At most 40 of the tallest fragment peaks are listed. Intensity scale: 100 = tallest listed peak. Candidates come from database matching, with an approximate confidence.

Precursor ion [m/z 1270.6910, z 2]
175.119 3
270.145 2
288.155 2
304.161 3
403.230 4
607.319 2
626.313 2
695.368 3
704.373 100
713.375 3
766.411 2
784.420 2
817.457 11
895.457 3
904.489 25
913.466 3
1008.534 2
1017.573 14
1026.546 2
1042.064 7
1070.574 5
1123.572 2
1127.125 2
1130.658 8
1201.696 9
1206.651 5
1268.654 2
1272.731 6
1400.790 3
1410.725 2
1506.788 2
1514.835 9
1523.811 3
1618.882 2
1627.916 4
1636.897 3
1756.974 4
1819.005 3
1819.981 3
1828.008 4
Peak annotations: y(1) +R = 175.12; y(2) +E = 304.16; y(3) +V = 403.23; y(5) +GF = 607.32; y(6) +P = 704.37; y(7) +I = 817.46; y(8) +S = 904.49; y(9) +L = 1017.57; y(10) +L = 1130.66; y(11) +A = 1201.70; y(12) +A = 1272.73; y(13) +Q = 1400.79; y(14) +N = 1514.84; y(15) +I = 1627.92; y(16) +E = 1756.97; y(17) +A = 1828.01; y(20)(2+) +PSA = 1042.06; y(21)(2+) +G = 1070.57; y(22)(2+) +L = 1127.13; b(3) +SLS = 288.16; b(9) = 784.42; b(10) +E = 913.47; b(11) +I = 1026.55; b(13) +NQ = 1268.65; b(15) +AA = 1410.73; b(16) +L = 1523.81; b(17) +L = 1636.90; b(3)-H2O = 270.15; b(8)-H2O = 695.37; b(9)-H2O = 766.41; b(10)-H2O = 895.46; b(11)-H2O = 1008.53; b(12)-NH3 = 1123.57; b(16)-NH3 = 1506.79; b(17)-H2O = 1618.88; b(19)-H2O = 1819.01; b(19)-NH3 = 1819.98
Call: SLSLGPSAAEINQAALLSIPGFVER
Confidence: firm, 99%
PTMs: none; Matched intensity: 96%; Backbone bonds with an ion: 19 of 24; Neutral mass: 2539.367 Da

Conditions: Experimental condition: run type: standard. Fragmentation by HCD. Material: synthetic peptides.